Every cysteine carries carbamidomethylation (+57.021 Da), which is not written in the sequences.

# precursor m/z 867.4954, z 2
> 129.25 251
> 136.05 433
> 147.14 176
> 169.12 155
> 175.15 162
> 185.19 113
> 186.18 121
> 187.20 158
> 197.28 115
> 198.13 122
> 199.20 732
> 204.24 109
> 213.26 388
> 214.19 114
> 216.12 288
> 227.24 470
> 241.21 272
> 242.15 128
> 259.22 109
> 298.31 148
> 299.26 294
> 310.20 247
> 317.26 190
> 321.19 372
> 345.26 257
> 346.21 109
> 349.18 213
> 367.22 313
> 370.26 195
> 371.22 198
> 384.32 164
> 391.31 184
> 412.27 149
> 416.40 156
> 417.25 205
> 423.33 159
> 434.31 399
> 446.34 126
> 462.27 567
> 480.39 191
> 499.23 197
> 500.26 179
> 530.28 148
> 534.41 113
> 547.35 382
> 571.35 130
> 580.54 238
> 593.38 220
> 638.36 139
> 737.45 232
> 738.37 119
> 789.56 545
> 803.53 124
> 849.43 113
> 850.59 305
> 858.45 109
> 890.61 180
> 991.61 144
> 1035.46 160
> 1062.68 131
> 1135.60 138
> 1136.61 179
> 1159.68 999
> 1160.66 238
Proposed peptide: LIAGGYPATTPVAVIYK
Conf.: very high, 99%
PTMs: none
Molecular formula: C83H132N18O22
Theoretical neutral mass: 1732.9764 Da
Mass error: -0.1 ppm
Backbone bonds with an ion: 12 of 16
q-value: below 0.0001
Explained peaks:
> 129.25 251 = ?
> 136.05 433 = imm Y
> 147.14 176 = y1
> 169.12 155 = ?
> 175.15 162 = ?
> 185.19 113 = ?
> 186.18 121 = ?
> 187.20 158 = ?
> 197.28 115 = ?
> 198.13 122 = ?
> 199.20 732 = a2
> 204.24 109 = ?
> 213.26 388 = ?
> 214.19 114 = ?
> 216.12 288 = ?
> 227.24 470 = b2
> 241.21 272 = ?
> 242.15 128 = ?
> 259.22 109 = ?
> 298.31 148 = b3
> 299.26 294 = ?
> 310.20 247 = y2
> 317.26 190 = ?
> 321.19 372 = ?
> 345.26 257 = ?
> 346.21 109 = ?
> 349.18 213 = ?
> 367.22 313 = ?
> 370.26 195 = ?
> 371.22 198 = ?
> 384.32 164 = a5
> 391.31 184 = ?
> 412.27 149 = b5
> 416.40 156 = ?
> 417.25 205 = ?
> 423.33 159 = y3
> 434.31 399 = ?
> 446.34 126 = ?
> 462.27 567 = ?
> 480.39 191 = ?
> 499.23 197 = ?
> 500.26 179 = ?
> 530.28 148 = ?
> 534.41 113 = ?
> 547.35 382 = a6
> 571.35 130 = ?
> 580.54 238 = y11^2+
> 593.38 220 = y5
> 638.36 139 = ?
> 737.45 232 = ?
> 738.37 119 = ?
> 789.56 545 = y7
> 803.53 124 = ?
> 849.43 113 = ?
> 850.59 305 = ?
> 858.45 109 = precursor-H2O^2+
> 890.61 180 = y8
> 991.61 144 = y9
> 1035.46 160 = ?
> 1062.68 131 = y10
> 1135.60 138 = ?
> 1136.61 179 = ?
> 1159.68 999 = y11
> 1160.66 238 = y11 M+1

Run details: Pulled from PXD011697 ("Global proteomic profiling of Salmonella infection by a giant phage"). Sample organism: Salmonella phage SPN3US. Experimental condition: material: cells; medium: M9CA medium with glucose. For digestion, trypsin was used. The experiment used Orbitrap Fusion Lumos as its mass spectrometer. MS2 resolution: low (0.5 m/z tolerance).